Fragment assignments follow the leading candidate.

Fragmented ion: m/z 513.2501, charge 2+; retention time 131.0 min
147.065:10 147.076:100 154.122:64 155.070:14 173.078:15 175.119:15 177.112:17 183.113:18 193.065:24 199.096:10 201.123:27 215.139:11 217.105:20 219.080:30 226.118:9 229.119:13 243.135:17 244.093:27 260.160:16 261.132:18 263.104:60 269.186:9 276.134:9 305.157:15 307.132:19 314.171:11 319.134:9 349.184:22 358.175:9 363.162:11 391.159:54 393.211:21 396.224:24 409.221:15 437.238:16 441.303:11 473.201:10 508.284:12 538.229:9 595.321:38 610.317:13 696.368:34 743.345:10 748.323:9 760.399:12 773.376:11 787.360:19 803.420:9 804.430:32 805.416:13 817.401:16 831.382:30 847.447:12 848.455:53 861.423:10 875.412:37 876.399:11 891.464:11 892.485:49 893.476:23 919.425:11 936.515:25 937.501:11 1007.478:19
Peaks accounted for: y1 (147.076), y2 (260.160), b2 (229.119), y2-NH3 (243.135), b3-H2O (358.175), b4-H2O (473.201), b6-H2O (748.323), b7-H2O (861.423), a2 (201.123)
Sequences that fit: {"EVFDQFIQ": "85%"}
Mods: none; Elemental formula: C48H68N10O15; Theoretical neutral mass: 1024.4866 Da; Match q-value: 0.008

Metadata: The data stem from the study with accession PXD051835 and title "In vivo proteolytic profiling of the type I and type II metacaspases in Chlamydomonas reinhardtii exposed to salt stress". The sample is from Chlamydomonas reinhardtii. The study maps in vivo protease substrates of the two metacaspases (type I and type II) of the green alga Chlamydomonas reinhardtii under standard conditions and salt stress. Wild type and each metacaspase mutant were differentially labelled at protein N-termini, mixed 1:1, and N-terminal peptides enriched, giving four mixed samples (two mutants by two conditions). Enzyme used for proteolysis: trypsin. Acquisition details: instrument Q Exactive HF, fragmentation HCD.